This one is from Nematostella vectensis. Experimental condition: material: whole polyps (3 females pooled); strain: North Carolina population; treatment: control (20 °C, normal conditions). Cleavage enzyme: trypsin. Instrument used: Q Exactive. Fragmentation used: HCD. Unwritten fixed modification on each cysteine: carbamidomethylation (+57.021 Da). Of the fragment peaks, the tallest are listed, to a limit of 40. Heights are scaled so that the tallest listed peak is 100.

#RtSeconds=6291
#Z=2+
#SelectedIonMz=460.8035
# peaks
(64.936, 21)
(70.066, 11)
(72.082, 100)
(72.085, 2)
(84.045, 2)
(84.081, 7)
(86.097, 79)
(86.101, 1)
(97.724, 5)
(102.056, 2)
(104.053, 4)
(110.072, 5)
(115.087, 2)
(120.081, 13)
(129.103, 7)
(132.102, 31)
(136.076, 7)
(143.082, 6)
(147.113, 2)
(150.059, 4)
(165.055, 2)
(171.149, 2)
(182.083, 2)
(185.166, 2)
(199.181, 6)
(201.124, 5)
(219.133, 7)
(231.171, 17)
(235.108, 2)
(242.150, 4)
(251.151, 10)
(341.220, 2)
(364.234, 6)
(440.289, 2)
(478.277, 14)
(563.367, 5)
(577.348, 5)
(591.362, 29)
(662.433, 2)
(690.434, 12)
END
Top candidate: IHINIVVI
Estimated confidence: 0.99
Other contenders: none in contention
Formula: C44H77N11O10
Error: +7.6 ppm
Backbone bonds with an ion: 6 of 7
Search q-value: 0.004
Neutral mass: 919.592 Da
Termini: one end was not made by the enzyme
What each peak is: 132.102 is y(1)+, 231.171 is y(2)+, 251.151 is b(2)+, 364.234 is b(3)+, 478.277 is b(4)+, 591.362 is b(5)+, 690.434 is b(6)+, 563.367 is a(5)+, 662.433 is a(6)+, 341.220 is internal-INI, 440.289 is internal-INIV, 72.082 is Imm-V, 86.097 is Imm-L/I, 110.072 is Imm-H